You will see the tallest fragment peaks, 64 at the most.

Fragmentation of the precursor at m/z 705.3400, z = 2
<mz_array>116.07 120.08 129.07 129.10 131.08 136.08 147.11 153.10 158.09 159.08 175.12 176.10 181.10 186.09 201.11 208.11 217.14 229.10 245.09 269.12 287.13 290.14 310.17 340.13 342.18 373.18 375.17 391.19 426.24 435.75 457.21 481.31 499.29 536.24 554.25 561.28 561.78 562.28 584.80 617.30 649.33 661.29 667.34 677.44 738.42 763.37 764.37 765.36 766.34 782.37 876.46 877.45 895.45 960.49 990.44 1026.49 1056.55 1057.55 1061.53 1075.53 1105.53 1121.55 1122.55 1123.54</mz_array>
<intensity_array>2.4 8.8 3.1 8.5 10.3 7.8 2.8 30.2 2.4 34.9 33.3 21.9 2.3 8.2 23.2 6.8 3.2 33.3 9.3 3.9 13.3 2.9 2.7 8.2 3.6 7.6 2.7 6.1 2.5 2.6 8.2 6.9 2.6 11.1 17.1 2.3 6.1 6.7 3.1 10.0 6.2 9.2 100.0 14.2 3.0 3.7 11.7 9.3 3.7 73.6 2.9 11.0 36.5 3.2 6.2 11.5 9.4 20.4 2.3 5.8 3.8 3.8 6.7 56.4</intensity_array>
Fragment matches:
y1 +R: 175.12
y2 +D: 290.14
y3 +T: 391.19
y4 +Y: 554.25
y5 +L: 667.34
y6 +N(deam): 782.37
y7 +I: 895.45
y8 +M: 1026.49
y9 +P: 1123.54
y9++: 562.28
b2 +TG: 159.08
b3 +Q: 287.13
y1-NH3: 158.09
y3-H2O: 373.18
y4-H2O: 536.24
y5-H2O: 649.33
y9-H2O: 1105.53
y10-H2O++: 617.30
b3-H2O: 269.12
a2: 131.08
internal-GQ: 186.09
internal-PM-CO: 201.11
internal-PM: 229.10
internal-PMI: 342.18
internal-PMIN(deam): 457.21
Y immonium: 136.08
Candidate: TGQPMIN(deam)LYTDR
Estimated confidence: 0.99
Theoretical neutral mass: 1408.6657 Da
Source protein: RNA-binding protein FUS (FUS, P35637)
Protein positions: 317-328
Neutral mass: 1408.665 Da
Order taken from the database: T1-G2

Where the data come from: The sample under study is from Homo sapiens. Enzyme: trypsin. Fragmentation was carried out by HCD.